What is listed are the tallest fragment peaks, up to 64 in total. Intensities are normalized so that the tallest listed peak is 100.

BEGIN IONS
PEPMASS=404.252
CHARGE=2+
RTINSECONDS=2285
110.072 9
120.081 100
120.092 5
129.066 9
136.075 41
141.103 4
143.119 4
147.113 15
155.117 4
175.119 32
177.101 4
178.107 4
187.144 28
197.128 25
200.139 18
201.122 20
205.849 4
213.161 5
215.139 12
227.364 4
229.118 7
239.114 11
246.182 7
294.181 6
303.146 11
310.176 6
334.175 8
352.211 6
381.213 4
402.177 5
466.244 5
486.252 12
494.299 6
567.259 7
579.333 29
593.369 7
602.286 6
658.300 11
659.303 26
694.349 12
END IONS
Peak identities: imm Y = 136.08 | a2 = 187.14 | b2-H2O = 197.13 | y1 = 147.11 | b2 = 215.14 | y5 = 593.37 | y4 = 494.30 | y2 = 310.18 | y3 = 381.21
Proposed sequence: TLVLAYK
Probability correct: 98%
PTMs: none | Chemical formula: C39H66N8O10 | Calculated monoisotopic mass: 806.4902 Da | Matched intensity: 27% | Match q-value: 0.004 | From protein: Phospholipid-transporting ATPase ID (ATP8B2, P98198) | Position in protein: 614-620 | Taxon: Homo sapiens | Neutral mass: 806.489 Da

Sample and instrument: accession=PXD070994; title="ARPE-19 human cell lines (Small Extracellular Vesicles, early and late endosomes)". The sample is from Homo sapiens. The study asks how LAMP2A, whose levels decline with aging, affects endosomal maturation, the protein content of endosomes and the exosome pathway in retinal pigment epithelial cells. Wild-type and knockout ARPE-19 cells were compared by label-free proteomics of small extracellular vesicles, early endosomes and late endosomes. Protease for the digest: trypsin. The instrument was Q Exactive HF.